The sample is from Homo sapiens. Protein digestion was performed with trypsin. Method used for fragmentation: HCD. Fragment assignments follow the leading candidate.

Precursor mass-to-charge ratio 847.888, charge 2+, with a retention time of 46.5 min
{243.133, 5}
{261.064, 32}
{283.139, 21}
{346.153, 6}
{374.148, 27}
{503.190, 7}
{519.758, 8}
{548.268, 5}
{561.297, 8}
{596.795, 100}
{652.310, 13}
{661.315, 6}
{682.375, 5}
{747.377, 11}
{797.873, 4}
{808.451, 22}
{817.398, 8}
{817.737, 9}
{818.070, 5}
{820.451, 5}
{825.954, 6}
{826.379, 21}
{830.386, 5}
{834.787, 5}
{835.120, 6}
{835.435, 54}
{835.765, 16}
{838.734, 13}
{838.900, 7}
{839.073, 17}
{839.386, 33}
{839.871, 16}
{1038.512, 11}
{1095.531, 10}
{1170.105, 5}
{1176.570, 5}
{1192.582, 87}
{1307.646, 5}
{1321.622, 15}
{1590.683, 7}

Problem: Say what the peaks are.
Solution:
561.297	y5
747.377	y6 +W
1038.512	y9 +PGH
519.758	y9^2
1095.531	y10 +G
548.268	y10^2
1192.582	y11 +P
596.795	y11^2
1321.622	y12 +E
661.315	y12^2
797.873	y14^2 +C[Carbamidomethyl]I
261.064	b2 +[Carbamyl]-GC[Carbamidomethyl]
374.148	b3 +I
503.190	b4 +E
652.310	y12-H2O^2
346.153	a3
243.133	int IE

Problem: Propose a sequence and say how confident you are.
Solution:
#1 [Carbamyl]-GC[Carbamidomethyl]IEPGPGHWGELSR - 0.99

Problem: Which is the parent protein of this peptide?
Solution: Coiled-coil domain-containing protein 97 (CCDC97, Q96F63), residues 16 to 30.

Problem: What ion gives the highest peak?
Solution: Ion y11^2 is the peak at m/z 596.795: the last 11 residues (PGPGHWGELSR), charge 2+.

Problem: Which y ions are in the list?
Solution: y5, y6, y9, y10, y11, y12 and y14.